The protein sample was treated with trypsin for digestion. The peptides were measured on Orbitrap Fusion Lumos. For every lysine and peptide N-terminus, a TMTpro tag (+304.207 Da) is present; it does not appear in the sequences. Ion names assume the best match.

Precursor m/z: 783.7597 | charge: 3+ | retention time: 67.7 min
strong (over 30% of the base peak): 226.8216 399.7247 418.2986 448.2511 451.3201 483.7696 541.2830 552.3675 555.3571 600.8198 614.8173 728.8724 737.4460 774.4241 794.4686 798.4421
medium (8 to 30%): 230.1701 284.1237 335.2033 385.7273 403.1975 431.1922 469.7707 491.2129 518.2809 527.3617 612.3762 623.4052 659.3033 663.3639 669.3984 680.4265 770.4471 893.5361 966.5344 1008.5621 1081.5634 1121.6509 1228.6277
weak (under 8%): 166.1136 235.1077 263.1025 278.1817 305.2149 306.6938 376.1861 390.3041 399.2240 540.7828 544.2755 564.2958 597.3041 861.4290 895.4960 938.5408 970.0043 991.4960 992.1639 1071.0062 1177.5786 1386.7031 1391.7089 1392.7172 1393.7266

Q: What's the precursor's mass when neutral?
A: The neutral mass is 2348.257 Da, from (m/z − 1.00728) × 3.

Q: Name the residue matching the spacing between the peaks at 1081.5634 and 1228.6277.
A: Taking the difference yields 147.0643, in agreement with phenylalanine (F), residue mass 147.0684.

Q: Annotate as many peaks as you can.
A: y1 = 451.3201 | y2 = 552.3675 | y3 = 623.4052 | y4 = 680.4265 | y5 = 737.4460 | y6 = 794.4686 | y7 = 893.5361 | y8 = 1008.5621 | y9 = 1121.6509 | b1 = 418.2986 | b2 = 555.3571 | b2++ = 278.1817 | b3 = 612.3762 | b3++ = 306.6938 | b4 = 669.3984 | b4++ = 335.2033 | b5 = 798.4421 | b5++ = 399.7247 | b6 = 895.4960 | b6++ = 448.2511 | b7 = 966.5344 | b7++ = 483.7696 | b8 = 1081.5634 | b8++ = 541.2830 | b9 = 1228.6277 | b9++ = 614.8173 | b11++ = 728.8724 | a1 = 390.3041 | a2 = 527.3617 | a5 = 770.4471 | a7 = 938.5408 | internal-N(+0.98)F-CO = 235.1077 | internal-N(+0.98)F = 263.1025 | internal-GEP = 284.1237 | internal-N(+0.98)FL = 376.1861 | internal-PAN(+0.98)F = 431.1922 | internal-N(+0.98)FLD = 491.2129 | internal-PAN(+0.98)FL = 544.2755 | internal-PAN(+0.98)FLD = 659.3033 | cleaved tag = 305.2149

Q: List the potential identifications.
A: LHGGEPAN(+0.98)FLDVGGGATK, probability 99%